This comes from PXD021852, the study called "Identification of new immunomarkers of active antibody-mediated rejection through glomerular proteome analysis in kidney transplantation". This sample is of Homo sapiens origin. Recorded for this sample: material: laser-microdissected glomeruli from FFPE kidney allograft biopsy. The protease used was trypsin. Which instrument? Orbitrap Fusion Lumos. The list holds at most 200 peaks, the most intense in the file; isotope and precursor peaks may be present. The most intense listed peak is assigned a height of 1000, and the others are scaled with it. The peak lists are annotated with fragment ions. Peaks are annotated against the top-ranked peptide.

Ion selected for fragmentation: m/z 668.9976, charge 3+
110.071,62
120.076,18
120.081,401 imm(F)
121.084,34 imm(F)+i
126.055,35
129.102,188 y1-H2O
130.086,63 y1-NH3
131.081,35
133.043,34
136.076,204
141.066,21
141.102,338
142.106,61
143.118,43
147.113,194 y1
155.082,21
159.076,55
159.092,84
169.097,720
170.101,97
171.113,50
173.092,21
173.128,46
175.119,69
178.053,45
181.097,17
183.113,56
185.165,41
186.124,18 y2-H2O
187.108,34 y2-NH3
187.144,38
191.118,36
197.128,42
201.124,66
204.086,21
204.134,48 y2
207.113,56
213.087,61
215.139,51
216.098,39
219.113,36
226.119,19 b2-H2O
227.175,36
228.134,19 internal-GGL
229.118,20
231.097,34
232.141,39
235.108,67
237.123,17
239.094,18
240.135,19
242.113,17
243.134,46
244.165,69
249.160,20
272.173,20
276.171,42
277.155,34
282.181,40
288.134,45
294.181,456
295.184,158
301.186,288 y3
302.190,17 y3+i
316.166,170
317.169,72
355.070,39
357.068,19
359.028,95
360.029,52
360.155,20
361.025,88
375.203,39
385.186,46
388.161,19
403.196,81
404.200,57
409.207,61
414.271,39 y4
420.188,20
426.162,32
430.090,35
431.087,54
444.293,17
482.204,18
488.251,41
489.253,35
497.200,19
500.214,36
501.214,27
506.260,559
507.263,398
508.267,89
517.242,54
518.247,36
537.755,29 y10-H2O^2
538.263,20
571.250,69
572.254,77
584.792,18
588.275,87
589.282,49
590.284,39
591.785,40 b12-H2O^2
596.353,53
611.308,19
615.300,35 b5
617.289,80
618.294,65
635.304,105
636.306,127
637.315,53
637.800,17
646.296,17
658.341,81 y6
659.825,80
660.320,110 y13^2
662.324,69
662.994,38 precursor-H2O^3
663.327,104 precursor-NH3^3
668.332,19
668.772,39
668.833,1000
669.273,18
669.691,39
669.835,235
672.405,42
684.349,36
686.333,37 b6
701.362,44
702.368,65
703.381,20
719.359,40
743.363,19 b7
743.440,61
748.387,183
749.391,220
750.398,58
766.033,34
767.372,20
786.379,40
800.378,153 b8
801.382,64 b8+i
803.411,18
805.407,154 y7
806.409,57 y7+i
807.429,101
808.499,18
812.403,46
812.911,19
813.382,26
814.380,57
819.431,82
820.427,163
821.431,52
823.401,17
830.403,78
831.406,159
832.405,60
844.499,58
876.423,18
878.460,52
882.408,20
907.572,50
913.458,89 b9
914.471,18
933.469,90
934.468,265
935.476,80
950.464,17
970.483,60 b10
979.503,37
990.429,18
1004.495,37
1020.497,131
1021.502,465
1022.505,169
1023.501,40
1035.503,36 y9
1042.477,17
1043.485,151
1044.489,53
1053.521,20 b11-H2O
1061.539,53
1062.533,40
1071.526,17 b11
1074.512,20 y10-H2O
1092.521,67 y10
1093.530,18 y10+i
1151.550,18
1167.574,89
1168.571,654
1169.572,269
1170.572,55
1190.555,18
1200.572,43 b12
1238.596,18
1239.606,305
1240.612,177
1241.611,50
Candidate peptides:
  KDLEEAGGLGTEFS(fo)ELPGK: probable, 85%
Mods: formylation on S14
Formula: C87H137N21O33
Monoisotopic mass: 2003.9688 Da
Precursor error: +1.1 ppm
Intensity explained: 16%
Bond coverage: 13 of 18
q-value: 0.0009
Neutral mass: 2003.971 Da
Order taken from the database: K1-E5, S14-E15